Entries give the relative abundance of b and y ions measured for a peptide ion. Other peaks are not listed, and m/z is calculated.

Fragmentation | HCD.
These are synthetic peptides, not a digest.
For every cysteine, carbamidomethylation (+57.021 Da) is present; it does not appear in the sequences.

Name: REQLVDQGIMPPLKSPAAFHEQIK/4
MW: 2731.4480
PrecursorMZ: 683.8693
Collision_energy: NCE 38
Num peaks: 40
147.1128 188 y1
260.1969 70 y2
286.1510 28 b2
313.6847 76 b5 2+
327.6821 59 y5 2+
388.2554 85 y3
401.2163 50 y6 2+
414.2096 228 b3
463.7382 252 b8 2+
489.2769 125 y13 3+
517.2980 111 y4
520.7798 88 y9 2+
521.6278 190 y14 3+
527.2936 409 b4
564.2958 56 y10 2+
565.3080 21 y15 3+
626.3621 344 b5
628.3433 100 y11 2+
654.3569 192 y5
684.8853 51 y12 2+
733.4117 217 y13 2+
739.3930 31 b20 3+
739.3952 31 b13 2+
741.3890 523 b6
781.9381 666 y14 2+
801.4254 101 y6
847.4584 72 y15 2+
869.4476 106 b7
872.4625 89 y7
926.4690 999 b8
932.5111 32 y17 2+
943.4996 57 y8
1039.5531 304 b9
1040.5524 436 y9
1127.5844 214 y10
1170.5936 130 b10
1255.6793 82 y11
1368.7634 32 y12
1465.8162 67 y13
1562.8689 36 y14

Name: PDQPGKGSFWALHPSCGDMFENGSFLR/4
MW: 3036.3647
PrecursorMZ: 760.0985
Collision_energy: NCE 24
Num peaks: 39
175.1190 135 y1
213.0870 60 b2
288.2030 69 y2
341.1456 171 b3
347.1876 61 y6 2+
411.7089 24 y7 2+
435.2714 113 y3
485.2431 89 y8 2+
522.3035 155 y4
550.7616 24 b10 2+
550.7633 24 y9 2+
579.3250 471 y5
586.2802 19 b11 2+
623.3148 25 b6
646.6248 469 b18 3+
646.6259 469 y17 3+
680.3362 31 b7
690.3050 85 b19 3+
693.3679 856 y6
711.3517 108 b13 2+
767.3682 14 b8
782.3420 62 b21 3+
803.3940 43 b15 2+
808.8452 48 y14 2+
822.4105 621 y7
839.3635 101 b23 3+
899.7494 53 y24 3+
911.9201 31 b17 2+
914.4366 27 b9
969.4336 887 b18 2+
969.4353 887 y17 2+
980.7779 19 y26 3+
1034.9539 999 b19 2+
1100.5160 39 b10
1100.5193 39 y9
1108.4880 262 b20 2+
1173.0093 84 b21 2+
1284.6372 26 b12
1421.6960 47 b13

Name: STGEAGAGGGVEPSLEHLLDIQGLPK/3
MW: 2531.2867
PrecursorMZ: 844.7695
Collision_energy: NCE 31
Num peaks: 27
147.1128 162 y1
189.0870 208 b2
244.1656 999 y2
246.1084 58 b3
357.2496 30 y3
375.1510 205 b4
414.2711 135 y4
446.1881 105 b5
503.2096 40 b6
542.3297 72 y5
567.3375 41 y10 2+
574.2467 62 b7
655.4138 125 y6
770.4407 158 y7
780.4432 328 y14 2+
883.5247 150 y8
894.4987 68 y16 2+
923.0095 70 y17 2+
951.5202 130 y18 2+
980.0309 270 y19 2+
996.6088 79 y9
1015.5495 82 y20 2+
1044.0602 168 y21 2+
1079.5787 91 y22 2+
1133.6677 128 y10
1262.7103 88 y11
1559.8792 135 y14

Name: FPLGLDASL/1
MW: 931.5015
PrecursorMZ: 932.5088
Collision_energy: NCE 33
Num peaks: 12
132.1019 33 y1
219.1339 137 y2
245.1284 999 b2
290.1711 61 y3
358.2125 329 b3
415.2340 858 b4
528.3181 229 b5
575.3035 87 y6
643.3450 725 b6
714.3821 148 b7
785.4404 371 y8
801.4141 92 b8

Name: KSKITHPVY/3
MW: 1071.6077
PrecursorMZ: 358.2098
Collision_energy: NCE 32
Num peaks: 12
182.0812 999 y1
216.1343 150 b2
281.1496 72 y2
344.2292 49 b3
348.2136 165 b6 2+
378.2024 82 y3
396.7400 147 b7 2+
446.2742 19 b8 2+
457.3133 26 b4
558.3610 31 b5
616.3090 16 y5
695.4199 331 b6

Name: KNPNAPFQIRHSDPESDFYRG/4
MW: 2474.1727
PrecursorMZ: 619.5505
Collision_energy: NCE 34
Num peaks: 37
232.1404 42 y2
243.1452 220 b2
271.6397 34 y4 2+
311.6690 34 b6 2+
340.1979 14 b3
385.2032 13 b7 2+
395.2037 219 y3
454.2408 69 b4
464.2495 12 b12 3+
485.7169 408 y8 2+
502.5918 380 b13 3+
525.2780 279 b5
542.2722 657 y4
577.9569 55 b15 3+
622.3307 28 b6
645.3099 37 b17 3+
650.9746 44 y16 3+
652.3546 46 b11 2+
657.2991 359 y5
674.6536 22 y17 3+
695.8705 26 b12 2+
733.3264 56 y12 2+
744.3311 999 y6
745.0189 62 y19 3+
753.3840 410 b13 2+
769.3992 32 b7
789.8684 75 y13 2+
853.8977 78 y14 2+
866.4317 42 b15 2+
873.3737 205 y7
897.4577 16 b8
927.4319 73 y15 2+
967.4612 96 b17 2+
970.4265 466 y8
975.9583 200 y16 2+
1011.4769 98 y17 2+
1068.4983 49 y18 2+

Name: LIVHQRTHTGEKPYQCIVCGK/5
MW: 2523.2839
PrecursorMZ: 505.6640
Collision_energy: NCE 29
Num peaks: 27
147.1128 90 y1
182.5861 12 y3 2+
204.1343 217 y2
227.1754 252 b2
232.1203 42 y4 2+
326.2438 14 b3
362.8771 21 b9 3+
364.1649 741 y3
368.6777 28 y6 2+
463.2333 999 y4
493.2881 112 b8 2+
554.3021 66 b14 3+
562.7650 44 y9 2+
596.9883 130 b15 3+
636.8440 67 b11 2+
650.3318 370 b16 3+
688.0034 432 y17 3+
691.3338 39 y11 2+
700.8915 48 b12 2+
719.8445 67 y12 2+
733.6897 205 y18 3+
736.3480 226 y6
766.7125 23 y19 3+
770.3683 93 y13 2+
864.4066 28 y7
894.9788 22 b15 2+
1124.5227 40 y9